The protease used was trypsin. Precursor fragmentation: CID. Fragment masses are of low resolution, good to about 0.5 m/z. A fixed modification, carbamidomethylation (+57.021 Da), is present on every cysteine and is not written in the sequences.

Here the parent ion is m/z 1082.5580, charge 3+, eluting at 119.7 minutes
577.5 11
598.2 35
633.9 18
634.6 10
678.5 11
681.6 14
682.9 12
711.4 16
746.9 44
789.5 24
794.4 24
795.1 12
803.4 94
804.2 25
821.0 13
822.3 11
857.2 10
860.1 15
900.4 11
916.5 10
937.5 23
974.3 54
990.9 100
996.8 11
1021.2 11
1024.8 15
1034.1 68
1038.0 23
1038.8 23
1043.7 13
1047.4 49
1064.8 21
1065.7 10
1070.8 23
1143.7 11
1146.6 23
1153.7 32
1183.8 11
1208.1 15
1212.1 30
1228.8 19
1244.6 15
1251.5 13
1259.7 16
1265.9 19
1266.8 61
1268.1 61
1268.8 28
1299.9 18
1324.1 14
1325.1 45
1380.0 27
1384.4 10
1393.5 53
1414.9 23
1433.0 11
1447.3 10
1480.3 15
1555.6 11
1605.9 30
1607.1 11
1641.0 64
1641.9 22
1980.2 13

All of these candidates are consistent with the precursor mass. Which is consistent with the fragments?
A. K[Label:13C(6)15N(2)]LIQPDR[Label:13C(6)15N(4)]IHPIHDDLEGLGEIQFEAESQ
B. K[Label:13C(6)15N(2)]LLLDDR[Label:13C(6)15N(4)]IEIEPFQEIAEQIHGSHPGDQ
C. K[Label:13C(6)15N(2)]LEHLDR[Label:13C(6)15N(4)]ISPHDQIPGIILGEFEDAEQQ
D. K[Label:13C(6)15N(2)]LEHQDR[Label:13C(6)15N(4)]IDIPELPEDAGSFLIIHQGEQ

Answer: D (K[Label:13C(6)15N(2)]LEHQDR[Label:13C(6)15N(4)]IDIPELPEDAGSFLIIHQGEQ). b and y ions that find a matching peak: 2 for A, 3 for B, 4 for C and 29 for D.

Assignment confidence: 99%
Peak labels:
ion	m/z
b9²⁺	577.5
y5	598.2
b10²⁺	633.9
y6	711.4
b12²⁺	746.9
b13²⁺	803.4
y15²⁺	821.0
b15²⁺	916.5
y8	937.5
b16²⁺	974.3
y18²⁺	990.9
b27³⁺	1034.1
b18²⁺ or y19-H2O²⁺	1038.0
y19²⁺	1047.4
b9	1153.7
b21²⁺	1212.1
y11	1228.8
y22²⁺	1244.6
b10	1266.8
b22²⁺	1268.1
y12	1299.9
b23²⁺	1325.1
b24-H2O²⁺	1384.4
b24²⁺	1393.5
y13	1414.9
y27²⁺	1555.6
b13	1605.9
b13 isotope	1607.1
y15	1641.0
y15 isotope	1641.9
y18	1980.2